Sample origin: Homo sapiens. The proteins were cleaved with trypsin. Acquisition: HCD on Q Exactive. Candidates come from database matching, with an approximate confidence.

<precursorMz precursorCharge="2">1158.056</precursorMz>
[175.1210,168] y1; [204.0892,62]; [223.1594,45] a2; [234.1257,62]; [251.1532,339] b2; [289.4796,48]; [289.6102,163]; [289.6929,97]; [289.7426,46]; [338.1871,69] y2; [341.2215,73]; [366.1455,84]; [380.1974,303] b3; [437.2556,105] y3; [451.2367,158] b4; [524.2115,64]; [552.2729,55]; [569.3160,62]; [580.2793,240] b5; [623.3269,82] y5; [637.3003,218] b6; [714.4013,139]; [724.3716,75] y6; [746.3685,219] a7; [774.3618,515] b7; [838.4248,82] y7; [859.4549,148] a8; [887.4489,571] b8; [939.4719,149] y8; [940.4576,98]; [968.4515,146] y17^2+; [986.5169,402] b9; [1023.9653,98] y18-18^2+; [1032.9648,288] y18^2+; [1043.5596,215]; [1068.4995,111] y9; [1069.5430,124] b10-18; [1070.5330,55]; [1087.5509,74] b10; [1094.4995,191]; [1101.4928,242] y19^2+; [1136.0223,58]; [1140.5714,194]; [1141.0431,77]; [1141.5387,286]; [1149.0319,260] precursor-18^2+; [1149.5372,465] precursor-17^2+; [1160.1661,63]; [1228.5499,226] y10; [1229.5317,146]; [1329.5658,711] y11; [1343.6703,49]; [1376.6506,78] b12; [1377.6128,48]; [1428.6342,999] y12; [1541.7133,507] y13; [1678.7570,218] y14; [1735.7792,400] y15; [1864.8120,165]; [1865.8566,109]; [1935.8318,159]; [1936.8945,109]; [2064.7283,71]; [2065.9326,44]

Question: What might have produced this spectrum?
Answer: LHEAEGHIVTC[+57.0215]ETNTGEVYR [secure, 99%]

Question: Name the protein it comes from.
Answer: Small nuclear ribonucleoprotein Sm D3 (SNRPD3, P62318), residues 10 to 29.

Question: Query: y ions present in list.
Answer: y1, y2, y3, y5, y6, y7, y8, y9, y10, y11, y12, y13, y14, y15, y17, y18 and y19.

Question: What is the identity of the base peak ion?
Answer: At m/z 1428.6342: y12, corresponding to the last 12 residues (VTCETNTGEVYR), charge 1+.

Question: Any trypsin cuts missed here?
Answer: There are none.